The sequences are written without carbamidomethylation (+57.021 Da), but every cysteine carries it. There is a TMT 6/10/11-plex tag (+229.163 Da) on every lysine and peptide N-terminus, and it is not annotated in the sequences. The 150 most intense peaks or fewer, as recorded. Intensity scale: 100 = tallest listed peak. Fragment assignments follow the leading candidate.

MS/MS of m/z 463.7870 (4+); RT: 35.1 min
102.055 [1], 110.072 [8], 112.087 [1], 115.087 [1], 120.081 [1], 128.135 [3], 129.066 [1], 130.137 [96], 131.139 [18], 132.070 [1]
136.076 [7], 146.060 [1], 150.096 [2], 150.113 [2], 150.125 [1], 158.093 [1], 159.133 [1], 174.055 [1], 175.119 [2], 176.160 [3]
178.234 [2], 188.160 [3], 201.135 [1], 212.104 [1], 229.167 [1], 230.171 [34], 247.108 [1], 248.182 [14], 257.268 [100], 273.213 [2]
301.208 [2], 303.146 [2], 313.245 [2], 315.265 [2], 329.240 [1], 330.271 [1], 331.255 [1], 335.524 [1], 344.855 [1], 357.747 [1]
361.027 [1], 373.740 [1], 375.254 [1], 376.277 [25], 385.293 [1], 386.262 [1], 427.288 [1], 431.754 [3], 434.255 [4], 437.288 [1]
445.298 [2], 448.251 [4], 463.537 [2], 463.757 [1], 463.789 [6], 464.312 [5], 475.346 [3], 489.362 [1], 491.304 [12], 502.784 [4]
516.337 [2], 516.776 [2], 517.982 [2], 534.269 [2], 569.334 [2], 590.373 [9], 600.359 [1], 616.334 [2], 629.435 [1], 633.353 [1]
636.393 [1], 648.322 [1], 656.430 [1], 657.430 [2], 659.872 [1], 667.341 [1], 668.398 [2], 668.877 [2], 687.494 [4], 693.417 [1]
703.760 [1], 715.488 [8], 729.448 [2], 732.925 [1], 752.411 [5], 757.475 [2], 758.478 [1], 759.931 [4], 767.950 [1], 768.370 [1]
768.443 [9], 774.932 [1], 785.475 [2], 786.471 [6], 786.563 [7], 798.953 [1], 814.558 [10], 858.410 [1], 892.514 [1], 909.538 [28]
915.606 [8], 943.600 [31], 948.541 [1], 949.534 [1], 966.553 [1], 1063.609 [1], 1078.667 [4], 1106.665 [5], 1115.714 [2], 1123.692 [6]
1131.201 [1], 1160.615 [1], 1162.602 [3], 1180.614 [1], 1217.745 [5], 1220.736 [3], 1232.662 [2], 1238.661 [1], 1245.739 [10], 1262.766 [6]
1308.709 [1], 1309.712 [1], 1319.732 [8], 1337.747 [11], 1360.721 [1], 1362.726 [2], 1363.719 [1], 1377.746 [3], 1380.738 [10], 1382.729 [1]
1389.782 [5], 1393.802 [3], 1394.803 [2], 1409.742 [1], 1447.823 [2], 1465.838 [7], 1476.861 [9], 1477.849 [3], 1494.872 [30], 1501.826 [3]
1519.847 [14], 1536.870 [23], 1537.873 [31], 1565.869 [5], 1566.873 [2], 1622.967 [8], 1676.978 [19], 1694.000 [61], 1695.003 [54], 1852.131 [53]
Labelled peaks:
mz,ion
102.06,imm. E
112.09,imm. R-NH3
128.14,tag reporter
130.14,tag reporter
131.14,tag reporter
136.08,imm. Y
230.17,intact tag
273.21,a1+
301.21,b1+
373.74,y4++
376.28,y1+
463.79,prec++++
491.30,y2+
517.98,y9+++
534.27,YRVD internal
569.33,y7++
590.37,y3+
687.49,a3+
715.49,b3+
729.45,y4-NH3+
767.95,y9-NH3++
786.56,a4+
814.56,b4+
892.51,y5-NH3+
909.54,y5+
915.61,a5+
943.60,b5+
1078.67,a6+
1106.67,b6+
1245.74,b7-NH3+
1262.77,b7+
1476.86,b9+
1852.13,prec+
Possible peptides:
- AGKVEYRVDK | 0.99
Formula: C75[13C]12H145N18[15N]3O22
Theoretical neutral mass: 1851.1187 Da
Precursor error: +0.1 ppm
Intensity explained: 41%
Backbone bonds with an ion: 8 of 9
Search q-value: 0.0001
Source protein: Large ribosomal subunit protein uL1 (rplA, Q06797)
Position in protein: 158-167
Measured neutral mass: 1851.119 Da
Residues whose order the peaks leave open: G2-K3

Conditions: Species sampled: Bacillus subtilis PY79. The peptides result from digestion with trypsin. The peptides were measured on Orbitrap Fusion.